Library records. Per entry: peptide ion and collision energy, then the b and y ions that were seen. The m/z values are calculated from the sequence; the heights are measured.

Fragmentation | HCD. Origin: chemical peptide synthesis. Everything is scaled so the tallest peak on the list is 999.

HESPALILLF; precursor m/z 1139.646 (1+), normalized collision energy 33
267.109	462	b(2)
354.141	458	b(3)
522.231	460	b(5)
635.315	999	b(6)
748.399	841	b(7)
861.483	854	b(8)
974.567	465	b(9)

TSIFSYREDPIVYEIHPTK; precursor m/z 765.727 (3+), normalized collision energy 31
147.113	647	y(1)
189.087	599	b(2)
302.171	223	b(3)
345.213	979	y(3)
449.239	153	b(4)
482.272	279	y(4)
595.356	229	y(5)
655.325	151	b(11)++
724.399	362	y(6)
887.462	999	y(7)
923.970	331	y(15)++
986.531	658	y(8)
997.505	900	y(16)++
1054.047	236	y(17)++
1099.505	760	b(9)
1309.642	241	b(11)

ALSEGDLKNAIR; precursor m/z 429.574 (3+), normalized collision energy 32
175.119	237	y(1)
185.128	243	b(2)
272.160	12	b(3)
288.203	63	y(2)
301.193	100	y(5)++
357.735	269	y(6)++
359.240	142	y(3)
415.248	67	y(7)++
443.759	451	y(8)++
473.283	660	y(4)
508.280	194	y(9)++
551.796	999	y(10)++
601.378	510	y(5)
608.338	73	y(11)++
714.462	352	y(6)
829.489	95	y(7)
886.510	535	y(8)
928.473	15	b(9)
1015.553	35	y(9)
1102.585	19	y(10)
1112.595	8	b(11)

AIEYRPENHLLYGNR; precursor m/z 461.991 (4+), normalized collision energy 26
175.119	14	y(1)
185.128	111	b(2)
255.127	3	y(4)++
289.162	4	y(2)
311.669	3	y(5)++
314.171	5	b(3)
346.183	63	y(3)
368.211	8	y(6)++
370.849	1	b(9)+++
404.876	4	y(10)+++
436.741	28	y(7)++
456.909	5	y(11)+++
477.234	2	b(4)
493.762	33	y(8)++
509.247	279	y(4)
511.264	187	y(12)+++
554.278	999	y(13)+++
555.770	27	b(9)++
558.283	3	y(9)++
591.973	158	y(14)+++
606.810	34	y(10)++
612.312	7	b(10)++
622.331	432	y(5)
633.336	14	b(5)
684.860	4	y(11)++
735.415	97	y(6)
766.392	10	y(12)++
830.913	6	y(13)++
872.474	3	y(7)
973.474	7	b(8)

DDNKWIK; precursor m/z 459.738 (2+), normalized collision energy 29
147.113	999	y(1)
231.061	199	b(2)
260.197	245	y(2)
287.689	4	y(4)++
330.143	21	b(5)++
344.711	626	y(5)++
345.104	81	b(3)
402.224	461	y(6)++
446.276	322	y(3)
473.199	243	b(4)
574.371	188	y(4)
659.278	438	b(5)
688.414	247	y(5)
772.362	191	b(6)
803.441	57	y(6)

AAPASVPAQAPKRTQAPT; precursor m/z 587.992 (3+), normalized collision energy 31
120.066	70	y(1)
143.081	77	b(2)
217.118	431	y(2)
240.134	115	b(3)
288.155	18	y(3)
311.171	47	b(4)
337.185	141	y(6)++
449.759	53	y(8)++
485.277	24	y(9)++
497.272	76	b(6)
549.307	28	y(10)++
584.825	21	y(11)++
633.352	999	y(12)++
682.886	105	y(13)++
726.402	748	y(14)++
761.920	547	y(15)++
773.428	71	b(16)++
810.447	258	y(16)++
898.510	95	y(8)
969.548	40	y(9)
1265.696	77	y(12)

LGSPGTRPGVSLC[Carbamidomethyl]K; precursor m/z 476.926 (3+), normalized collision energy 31
147.113	262	y(1)
171.113	380	b(2)
258.145	122	b(3)
307.143	189	y(2)
420.228	115	y(3)
507.260	102	y(4)
509.279	100	y(9)++
537.790	436	y(10)++
586.316	999	y(11)++
629.832	240	y(12)++
658.343	668	y(13)++
760.402	67	y(7)
1009.543	31	b(11)